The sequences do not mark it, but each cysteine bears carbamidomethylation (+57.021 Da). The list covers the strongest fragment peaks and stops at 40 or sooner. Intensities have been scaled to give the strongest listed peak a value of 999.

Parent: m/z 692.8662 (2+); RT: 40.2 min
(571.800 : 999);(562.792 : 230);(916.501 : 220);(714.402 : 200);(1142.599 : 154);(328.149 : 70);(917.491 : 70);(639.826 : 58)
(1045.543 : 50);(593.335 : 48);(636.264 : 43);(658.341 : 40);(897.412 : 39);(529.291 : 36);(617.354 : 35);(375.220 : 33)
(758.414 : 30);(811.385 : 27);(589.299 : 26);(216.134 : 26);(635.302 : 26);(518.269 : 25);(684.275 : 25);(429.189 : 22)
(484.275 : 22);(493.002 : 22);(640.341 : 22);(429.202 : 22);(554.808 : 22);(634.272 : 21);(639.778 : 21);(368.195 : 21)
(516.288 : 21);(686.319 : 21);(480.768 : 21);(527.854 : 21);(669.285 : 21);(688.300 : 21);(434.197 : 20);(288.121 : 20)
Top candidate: EIPETTPIEEVK
Confidence in the match: 0.99
Modified residues: none | Calculated monoisotopic mass: 1383.7133 Da | Mass error: +3.3 ppm | Share of listed intensity explained: 70% | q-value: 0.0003 | Taxon: Homo sapiens
Identified fragments: 328.149 [PET internal], 375.220 [y3], 429.202 [PETT internal], 562.792 [y10-18(2+)], 571.800 [y10(2+)], 617.354 [y5], 714.402 [y6], 916.501 [y8], 1045.543 [y9], 1142.599 [y10]

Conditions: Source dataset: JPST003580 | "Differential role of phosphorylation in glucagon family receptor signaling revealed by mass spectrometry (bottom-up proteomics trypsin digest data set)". The analysed material came from Homo sapiens. Experimental condition: strain: FreeStyle 293-F; material: cells; treatment: biotinylated GCGR agonist; dose: 1 µM; time: 10 min. Digested with trypsin.